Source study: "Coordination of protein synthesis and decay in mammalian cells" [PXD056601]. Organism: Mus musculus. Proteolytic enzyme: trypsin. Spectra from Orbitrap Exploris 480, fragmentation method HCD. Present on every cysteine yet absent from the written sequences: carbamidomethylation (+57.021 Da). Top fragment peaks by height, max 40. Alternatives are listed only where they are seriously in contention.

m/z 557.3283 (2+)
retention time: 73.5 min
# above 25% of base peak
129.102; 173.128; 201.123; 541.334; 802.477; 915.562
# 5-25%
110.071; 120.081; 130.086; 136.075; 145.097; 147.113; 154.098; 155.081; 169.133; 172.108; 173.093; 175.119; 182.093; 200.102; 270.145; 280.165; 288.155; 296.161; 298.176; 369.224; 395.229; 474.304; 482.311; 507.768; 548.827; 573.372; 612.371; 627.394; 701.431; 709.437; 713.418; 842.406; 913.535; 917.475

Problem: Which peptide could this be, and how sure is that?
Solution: TVSLTAPPTVK - 99%

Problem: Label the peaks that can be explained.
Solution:
ion	m/z
a(2)	173.13
y(5)	541.33
b(2)	201.12
y(1)-H2O	129.10
y(9)	913.54
y(7)	713.42
y(1)	147.11
y(6)	612.37
y(6)-NH3²⁺	298.18
b(3)-H2O	270.15
internal TA	173.09
internal TA-CO	145.10
internal PPT	296.16
internal TA-H2O	155.08
y(1)-NH3	130.09
b(3)	288.16
internal PPTV	395.23

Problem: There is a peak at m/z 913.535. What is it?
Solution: The ion y(9) accounts for m/z 913.535: the last 9 residues (SLTAPPTVK), charge 1+.

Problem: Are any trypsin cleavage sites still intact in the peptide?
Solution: No site was missed.